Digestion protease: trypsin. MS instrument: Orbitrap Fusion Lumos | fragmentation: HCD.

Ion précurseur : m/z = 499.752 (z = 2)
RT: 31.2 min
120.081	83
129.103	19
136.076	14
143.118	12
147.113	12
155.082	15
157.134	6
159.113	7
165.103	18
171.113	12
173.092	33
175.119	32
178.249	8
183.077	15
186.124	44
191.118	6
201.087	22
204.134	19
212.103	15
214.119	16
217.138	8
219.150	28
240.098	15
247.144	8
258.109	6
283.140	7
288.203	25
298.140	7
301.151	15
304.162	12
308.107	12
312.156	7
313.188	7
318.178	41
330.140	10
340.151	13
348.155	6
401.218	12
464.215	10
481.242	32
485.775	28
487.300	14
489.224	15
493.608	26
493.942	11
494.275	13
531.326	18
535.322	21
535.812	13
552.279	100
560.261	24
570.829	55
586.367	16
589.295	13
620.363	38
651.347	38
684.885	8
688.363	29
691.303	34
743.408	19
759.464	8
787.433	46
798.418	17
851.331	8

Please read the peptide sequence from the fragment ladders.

The precursor has m/z 499.752 and charge 2+, which gives a neutral mass of 997.489 Da.

y ladder, starting at 19.018 for water plus a proton, read from the C-terminus:
y1 147.113: +128.095 = K
y2 204.134: +57.021 = G
y3 318.178: +114.044 = N
y4 481.242: +163.064 = Y
y5 552.279: +71.037 = A
y6 651.347: +99.068 = V
y7 798.418: +147.071 = F
Spacing between the final y ion and MH+: 200.08 = a gap (could be A + E, in either order)

b-ion ladder, read starting at the N-terminus, from a single proton (1.007):
b2 201.087: +200.080 = a gap (could be A + E, in either order)
b3 348.155: +147.068 = F

Partial sequence: <gap 200.080>FVAYNGK.

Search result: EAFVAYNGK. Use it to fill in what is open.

EA accounts for the 200.080 gap (calc. 200.080).
Peptide mass: 997.487 Da (calculated).

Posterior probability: 99%
Annotation:
y1+: 147.113
y2+: 204.134
y3+: 318.178
y4+: 481.242
y5+: 552.279
y6+: 651.347
y7+: 798.418
b2+: 201.087
b3+: 348.155
y1-H2O+: 129.103
y2-H2O+: 186.124
y3-NH3+: 301.151
y4-NH3+: 464.215
b2-H2O+: 183.077
a2+: 173.092
imm(F): 120.081
imm(Y): 136.076